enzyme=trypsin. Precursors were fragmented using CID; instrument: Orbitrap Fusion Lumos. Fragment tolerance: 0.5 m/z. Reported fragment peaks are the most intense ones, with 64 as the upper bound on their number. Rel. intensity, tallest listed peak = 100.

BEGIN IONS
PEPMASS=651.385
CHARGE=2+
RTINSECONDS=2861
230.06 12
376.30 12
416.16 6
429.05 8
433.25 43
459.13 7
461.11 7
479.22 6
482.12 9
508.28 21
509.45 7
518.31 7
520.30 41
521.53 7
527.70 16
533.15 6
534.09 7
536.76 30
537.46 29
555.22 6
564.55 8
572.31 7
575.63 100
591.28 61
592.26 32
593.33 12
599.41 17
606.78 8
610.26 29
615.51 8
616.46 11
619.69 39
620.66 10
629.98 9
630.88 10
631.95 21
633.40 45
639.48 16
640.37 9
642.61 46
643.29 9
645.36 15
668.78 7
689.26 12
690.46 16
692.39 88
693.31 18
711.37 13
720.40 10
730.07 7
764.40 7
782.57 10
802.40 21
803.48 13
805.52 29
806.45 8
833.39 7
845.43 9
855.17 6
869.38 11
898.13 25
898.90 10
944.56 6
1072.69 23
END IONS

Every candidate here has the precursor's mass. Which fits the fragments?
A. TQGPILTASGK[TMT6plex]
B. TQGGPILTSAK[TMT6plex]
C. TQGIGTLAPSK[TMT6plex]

Best fit: A
Ion types: b and y; matched: 14 for A, 7 for B and 6 for C.

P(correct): 99%
What each peak is: 376.30 (y(1)); 433.25 (y(2)); 520.30 (y(3)); 591.28 (y(4)); 692.39 (y(5)); 805.52 (y(6)); 508.28 (y(8) 2+); 1072.69 (y(9)); 536.76 (y(9) 2+); 230.06 (b(2)); 610.26 (b(6)); 711.37 (b(7)); 869.38 (b(9)); 416.16 (y(2)-NH3); 479.22 (b(5)-H2O); 764.40 (b(8)-H2O); 642.61 (parent-H2O 2+); 693.31 (y(5) isotope); 806.45 (y(6) isotope)